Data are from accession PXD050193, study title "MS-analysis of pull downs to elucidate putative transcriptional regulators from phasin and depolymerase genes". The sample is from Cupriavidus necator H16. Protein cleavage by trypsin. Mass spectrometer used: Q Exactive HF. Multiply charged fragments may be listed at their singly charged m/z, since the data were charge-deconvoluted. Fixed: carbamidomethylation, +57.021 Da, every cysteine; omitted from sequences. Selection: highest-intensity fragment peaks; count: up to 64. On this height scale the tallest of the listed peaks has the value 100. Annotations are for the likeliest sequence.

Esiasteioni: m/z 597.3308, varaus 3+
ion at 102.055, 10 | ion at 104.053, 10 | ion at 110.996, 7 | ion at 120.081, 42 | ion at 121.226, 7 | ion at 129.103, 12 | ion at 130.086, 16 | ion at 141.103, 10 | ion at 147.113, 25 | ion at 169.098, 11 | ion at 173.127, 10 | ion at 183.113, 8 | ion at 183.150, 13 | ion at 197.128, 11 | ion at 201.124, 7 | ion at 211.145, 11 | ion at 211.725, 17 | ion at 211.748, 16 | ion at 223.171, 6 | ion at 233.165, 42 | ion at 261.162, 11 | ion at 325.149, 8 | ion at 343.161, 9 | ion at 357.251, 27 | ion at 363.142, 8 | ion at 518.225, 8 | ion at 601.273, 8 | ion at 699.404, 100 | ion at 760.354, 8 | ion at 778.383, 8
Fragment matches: 104.053 [imm M], 120.081 [imm F], 129.103 [y1-H2O], 130.086 [y1-NH3], 141.103 [int. PA-CO], 147.113 [y1], 169.098 [int. PA], 173.127 [int. TV-CO], 183.113 [int. TV-H2O], 183.150 [int. PI-CO], 197.128 [int. VP], 201.124 [int. TV], 211.145 [int. PI], 233.165 [a2], 261.162 [b2], 343.161 [int. PASS], 357.251 [y3], 699.404 [y7], 778.383 [b7]
Possible peptides: {"LFADTMVITVPASSPIK": "90%"}
Elemental formula: C82H136N18O24S | Theoretical neutral mass: 1788.9696 Da | Precursor mass error: +0.6 ppm | Bond coverage: 5 of 16 | Order not fixed by the main ion series: L1-F2, A3-V7, I8-V10, P11-S14, P15-I16